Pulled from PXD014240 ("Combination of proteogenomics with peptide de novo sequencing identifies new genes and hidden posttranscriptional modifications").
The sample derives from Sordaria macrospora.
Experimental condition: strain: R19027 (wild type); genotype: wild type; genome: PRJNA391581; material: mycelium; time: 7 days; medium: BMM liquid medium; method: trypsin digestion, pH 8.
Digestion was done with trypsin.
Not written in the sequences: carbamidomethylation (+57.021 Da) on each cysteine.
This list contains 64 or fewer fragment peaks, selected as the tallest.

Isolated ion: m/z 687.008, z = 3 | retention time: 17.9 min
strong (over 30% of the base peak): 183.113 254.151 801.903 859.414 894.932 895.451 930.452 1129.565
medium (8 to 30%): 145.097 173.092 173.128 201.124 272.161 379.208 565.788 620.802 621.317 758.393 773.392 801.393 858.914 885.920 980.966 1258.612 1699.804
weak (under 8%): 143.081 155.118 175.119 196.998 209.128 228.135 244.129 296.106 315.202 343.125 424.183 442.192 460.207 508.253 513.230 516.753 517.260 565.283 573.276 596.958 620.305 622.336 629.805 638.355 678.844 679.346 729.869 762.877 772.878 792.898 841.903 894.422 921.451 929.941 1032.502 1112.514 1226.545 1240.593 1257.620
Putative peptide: VTAANGSTVQ(+0.98)PHHHLEGFR, probability 0.95
Chemical formula: C89H135N29O28
Explained intensity: 70%
Bonds covered: 15 of 18
Source protein: Catalase (SMACR_04557, A0A8S8ZIV8)
Protein's organism: Sordaria macrospora
Ion assignments: 175.119 (y1 +R) | 379.208 (y3 +GF) | 508.253 (y4 +E) | 758.393 (y6 +HL) | 895.451 (y7 +H) | 1032.502 (y8 +H) | 516.753 (y8(2+)) | 1129.565 (y9 +P) | 565.283 (y9(2+)) | 1258.612 (y10 +Q(+0.98)) | 629.805 (y10(2+)) | 679.346 (y11(2+) +V) | 729.869 (y12(2+) +T) | 773.392 (y13(2+) +S) | 801.903 (y14(2+) +G) | 858.914 (y15(2+) +N) | 894.422 (y16(2+) +A) | 929.941 (y17(2+) +A) | 620.305 (y17(3+)) | 201.124 (b2 +VT) | 272.161 (b3 +A) | 930.452 (b10) | 1240.593 (y10-H2O) | 620.802 (y10-H2O(2+)) | 792.898 (y14-H2O(2+)) | 1699.804 (y15-NH3) | 885.920 (y16-NH3(2+)) | 921.451 (y17-NH3(2+)) | 183.113 (b2-H2O) | 254.151 (b3-H2O) | 173.128 (a2) | 143.081 (int(AA)) | 145.097 (int(TA-CO)) | 173.092 (int(TA)) | 244.129 (int(TAA))